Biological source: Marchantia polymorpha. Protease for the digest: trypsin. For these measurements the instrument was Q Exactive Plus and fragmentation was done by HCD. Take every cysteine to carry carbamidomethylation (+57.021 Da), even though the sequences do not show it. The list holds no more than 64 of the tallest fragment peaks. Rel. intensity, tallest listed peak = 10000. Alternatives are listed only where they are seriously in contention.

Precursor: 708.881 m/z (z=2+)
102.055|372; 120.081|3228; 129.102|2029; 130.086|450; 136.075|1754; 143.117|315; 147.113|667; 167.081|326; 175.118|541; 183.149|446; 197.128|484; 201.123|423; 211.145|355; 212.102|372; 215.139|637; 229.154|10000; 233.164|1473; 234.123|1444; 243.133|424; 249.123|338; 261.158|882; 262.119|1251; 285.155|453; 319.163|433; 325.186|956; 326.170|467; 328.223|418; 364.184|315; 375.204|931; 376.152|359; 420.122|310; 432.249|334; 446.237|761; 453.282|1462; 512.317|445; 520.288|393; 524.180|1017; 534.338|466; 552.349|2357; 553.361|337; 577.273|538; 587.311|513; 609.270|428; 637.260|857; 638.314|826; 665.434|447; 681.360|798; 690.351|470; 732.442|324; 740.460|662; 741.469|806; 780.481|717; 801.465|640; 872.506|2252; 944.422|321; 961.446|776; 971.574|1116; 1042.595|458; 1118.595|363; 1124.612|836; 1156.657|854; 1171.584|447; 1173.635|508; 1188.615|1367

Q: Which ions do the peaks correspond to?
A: 229.154 y2 +PL, 328.223 y3 +V, 262.119 b2 +NF, 524.180 b4 +M[+15.9949]D, 637.260 b5 +L, 961.446 b8 +PNI, 1188.615 b10 +KV, 211.145 y2-H2O, 944.422 b8-NH3, 1124.612 b10-CH4SO, 1171.584 b10-NH3, 234.123 a2, 609.270 a5, 325.186 int LPN, 326.170 int DLP, 376.152 int M[+15.9949]DL, 453.282 int PNIK, 552.349 int PNIKV, 120.081 F immonium

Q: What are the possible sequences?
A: NFM[+15.9949]DLPNIKVPL, 0.99

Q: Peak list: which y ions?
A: y2 and y3.